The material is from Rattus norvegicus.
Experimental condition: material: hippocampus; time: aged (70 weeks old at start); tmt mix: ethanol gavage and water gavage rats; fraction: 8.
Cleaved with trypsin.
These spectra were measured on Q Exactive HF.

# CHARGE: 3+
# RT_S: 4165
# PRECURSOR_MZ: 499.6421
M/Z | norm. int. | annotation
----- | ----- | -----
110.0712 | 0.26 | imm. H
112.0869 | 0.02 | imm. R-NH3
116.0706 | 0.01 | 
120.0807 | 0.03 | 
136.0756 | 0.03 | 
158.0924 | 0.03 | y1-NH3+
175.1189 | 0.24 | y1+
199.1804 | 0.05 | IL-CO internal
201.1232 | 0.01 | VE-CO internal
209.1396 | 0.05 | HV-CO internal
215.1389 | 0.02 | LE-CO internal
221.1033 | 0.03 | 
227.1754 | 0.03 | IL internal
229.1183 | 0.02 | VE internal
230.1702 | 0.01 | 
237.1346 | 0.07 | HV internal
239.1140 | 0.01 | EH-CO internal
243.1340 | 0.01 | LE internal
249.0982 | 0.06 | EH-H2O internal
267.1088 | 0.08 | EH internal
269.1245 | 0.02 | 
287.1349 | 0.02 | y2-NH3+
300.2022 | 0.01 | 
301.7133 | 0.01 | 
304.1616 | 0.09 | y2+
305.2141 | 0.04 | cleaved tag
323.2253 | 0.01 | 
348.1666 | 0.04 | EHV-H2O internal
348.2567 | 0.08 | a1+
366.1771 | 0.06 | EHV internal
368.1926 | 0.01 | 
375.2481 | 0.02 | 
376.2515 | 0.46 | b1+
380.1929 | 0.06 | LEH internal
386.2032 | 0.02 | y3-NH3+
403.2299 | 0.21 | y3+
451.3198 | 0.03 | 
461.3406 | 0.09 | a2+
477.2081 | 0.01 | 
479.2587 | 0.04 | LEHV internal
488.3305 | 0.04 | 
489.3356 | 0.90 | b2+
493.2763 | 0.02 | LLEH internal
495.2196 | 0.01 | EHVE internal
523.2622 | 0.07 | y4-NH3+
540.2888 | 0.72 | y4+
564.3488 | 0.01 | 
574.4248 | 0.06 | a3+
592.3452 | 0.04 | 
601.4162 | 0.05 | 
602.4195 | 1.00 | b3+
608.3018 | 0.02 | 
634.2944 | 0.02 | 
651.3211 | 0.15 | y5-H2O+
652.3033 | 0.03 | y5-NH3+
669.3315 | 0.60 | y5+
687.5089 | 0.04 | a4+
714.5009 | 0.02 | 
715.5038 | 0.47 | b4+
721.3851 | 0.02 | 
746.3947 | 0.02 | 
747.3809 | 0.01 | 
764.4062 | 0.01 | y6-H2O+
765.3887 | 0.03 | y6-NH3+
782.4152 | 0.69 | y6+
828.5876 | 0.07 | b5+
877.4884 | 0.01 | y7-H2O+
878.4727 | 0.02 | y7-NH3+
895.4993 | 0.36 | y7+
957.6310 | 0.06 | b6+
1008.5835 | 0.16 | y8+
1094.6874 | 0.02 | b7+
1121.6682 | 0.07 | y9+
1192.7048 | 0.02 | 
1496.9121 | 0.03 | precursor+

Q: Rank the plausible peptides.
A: (+304.21)-AILLLEHVER
Probability: 99%

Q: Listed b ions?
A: b1, b2, b3, b4, b5, b6 and b7.

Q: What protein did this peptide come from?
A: Long-chain-fatty-acid--CoA ligase 6 (Acsl6, P33124), residues 206 to 215.